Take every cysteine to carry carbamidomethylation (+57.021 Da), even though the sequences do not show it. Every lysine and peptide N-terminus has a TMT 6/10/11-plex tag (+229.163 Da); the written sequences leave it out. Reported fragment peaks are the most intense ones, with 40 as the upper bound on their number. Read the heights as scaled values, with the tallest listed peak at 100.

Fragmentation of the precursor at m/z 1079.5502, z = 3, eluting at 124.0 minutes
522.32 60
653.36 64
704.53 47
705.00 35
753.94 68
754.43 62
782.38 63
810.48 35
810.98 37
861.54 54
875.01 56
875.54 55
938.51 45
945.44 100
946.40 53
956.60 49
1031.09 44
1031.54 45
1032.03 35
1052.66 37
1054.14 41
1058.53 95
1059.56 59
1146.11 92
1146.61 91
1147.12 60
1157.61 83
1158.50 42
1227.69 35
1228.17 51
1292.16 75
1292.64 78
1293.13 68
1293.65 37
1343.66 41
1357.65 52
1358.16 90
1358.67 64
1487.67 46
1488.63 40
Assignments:
522.32 → y4
653.36 → y5
782.38 → y6
945.44 → y7
1058.53 → y8
1157.61 → y9
1343.66 → y10
1487.67 → y12
956.60 → b6
704.53 → b10++
753.94 → b11++
810.48 → b12++
875.01 → b13++
1146.11 → b18++
1227.69 → b19++
1292.64 → b20++
1358.16 → b21++
946.40 → y7 iso1
1059.56 → y8 iso1
1158.50 → y9 iso1
1488.63 → y12 iso1
Interpretation: FHLTEVHSLNVLEGSWVLYEMPSYR as its M+1 isotope
Estimated probability: 0.85
Molecular formula: C147[13C]4H224N35[15N]O41S
Source protein: Gamma-crystallin B (CRYGB, P02526)
Location: 117-141
Taxon: Bos taurus
Neutral mass: 3235.629 Da (M+1 peak)
Residues whose order the peaks leave open: F1-V6, H7-N10, G14-S15, P22-R25

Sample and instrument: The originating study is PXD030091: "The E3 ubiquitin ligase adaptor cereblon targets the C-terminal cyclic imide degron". Species listed for the study: Homo sapiens and Bos taurus. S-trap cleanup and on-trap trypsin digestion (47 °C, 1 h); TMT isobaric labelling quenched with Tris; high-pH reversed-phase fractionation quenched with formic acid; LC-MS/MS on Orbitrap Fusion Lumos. Conditions of this sample: material: eye lens; extract: tryptic peptides, high-pH reversed-phase fraction; fraction: 4. Protein cleavage by trypsin. Setup: Orbitrap Fusion Lumos, CID. Fragment masses are of low resolution, good to about 0.5 m/z.